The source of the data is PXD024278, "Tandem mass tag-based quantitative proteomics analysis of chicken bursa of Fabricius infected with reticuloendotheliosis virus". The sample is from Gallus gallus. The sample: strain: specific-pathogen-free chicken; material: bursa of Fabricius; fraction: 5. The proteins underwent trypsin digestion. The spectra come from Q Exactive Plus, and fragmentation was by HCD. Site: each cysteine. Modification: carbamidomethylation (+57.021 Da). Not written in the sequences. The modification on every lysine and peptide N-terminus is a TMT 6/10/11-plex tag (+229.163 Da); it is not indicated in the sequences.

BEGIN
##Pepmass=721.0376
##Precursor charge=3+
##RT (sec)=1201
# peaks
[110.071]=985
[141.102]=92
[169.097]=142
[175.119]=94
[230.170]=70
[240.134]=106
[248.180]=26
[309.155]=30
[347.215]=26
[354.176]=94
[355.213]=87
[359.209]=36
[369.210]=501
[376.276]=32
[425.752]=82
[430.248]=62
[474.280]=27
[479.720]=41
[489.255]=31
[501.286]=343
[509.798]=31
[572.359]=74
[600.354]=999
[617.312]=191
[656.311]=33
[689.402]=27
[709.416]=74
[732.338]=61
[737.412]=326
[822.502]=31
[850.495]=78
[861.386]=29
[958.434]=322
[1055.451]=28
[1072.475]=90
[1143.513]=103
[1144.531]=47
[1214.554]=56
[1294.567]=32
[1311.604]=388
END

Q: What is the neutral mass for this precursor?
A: It comes to 2160.091 Da, via (m/z − 1.00728) × 3.

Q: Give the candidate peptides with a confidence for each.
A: {"EAAVHLPAANPEDQWQR": "99%"}

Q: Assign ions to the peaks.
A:
110.071 H immonium
141.102 int. PA-28
169.097 int. PA
175.119 y1
230.170 tag ion
240.134 int. PAA
354.176 int. PAAN
359.209 b1
369.210 b5^2
425.752 b6^2
430.248 b2
474.280 b7^2
479.720 y7^2
489.255 y3
501.286 b3
509.798 b8^2
572.359 a4
600.354 b4
617.312 y4
656.311 y11^2
709.416 a5
732.338 y5
737.412 b5
822.502 a6
850.495 b6
861.386 y6
958.434 y7
1055.451 y8-17
1072.475 y8
1143.513 y9
1214.554 y10
1294.567 y11-17
1311.604 y11

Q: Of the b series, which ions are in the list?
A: b1, b2, b3, b4, b5, b6, b7 and b8.

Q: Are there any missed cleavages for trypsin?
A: None were missed.

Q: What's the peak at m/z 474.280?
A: m/z 474.280 is assigned as b7^2, that is, the first 7 residues (EAAVHLP), charge 2+.